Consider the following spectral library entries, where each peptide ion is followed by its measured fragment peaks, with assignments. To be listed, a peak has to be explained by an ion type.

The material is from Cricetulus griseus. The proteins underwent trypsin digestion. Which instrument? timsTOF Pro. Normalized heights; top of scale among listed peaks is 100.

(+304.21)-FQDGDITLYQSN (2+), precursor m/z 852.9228
    101.072; I=3 (Q immonium)
    120.078; I=5 (F immonium)
    136.077; I=100 (Y immonium)
    203.067; I=4 (y2-NH3)
    292.127; I=6 (internal YQ)
    330.140; I=6 (y3-H2O)
    331.131; I=2 (y3-NH3)
    348.151; I=5 (y3)
    452.284; I=5 (b1)
    511.208; I=4 (y4)
    580.338; I=10 (b2)
    695.372; I=7 (b3)
    734.378; I=3 (b4-H2O)
    752.390; I=6 (b4)
    849.404; I=4 (b5-H2O)
    867.414; I=82 (b5)
    962.483; I=1 (b6-H2O)
    980.501; I=28 (b6)
    1063.536; I=64 (b7-H2O)
    1081.545; I=67 (b7)
    1166.638; I=3 (a8)
    1176.625; I=11 (b8-H2O)
    1194.634; I=21 (b8)
    1357.692; I=2 (b9)
Estimated probability: 99%

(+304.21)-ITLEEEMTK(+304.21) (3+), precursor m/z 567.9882
    305.212; I=22 (tag ion)
    418.300; I=100 (b1)
    451.320; I=37 (y1)
    491.357; I=6 (a2)
    501.337; I=14 (b2-H2O)
    519.342; I=49 (b2)
    552.377; I=39 (y2)
    604.432; I=30 (a3)
    614.417; I=11 (b3-H2O)
    632.429; I=79 (b3)
    683.396; I=17 (y3)
    761.471; I=58 (b4)
    872.498; I=9 (b5-H2O)
    890.524; I=34 (b5)
    1019.564; I=19 (b6)
Estimated probability: 99%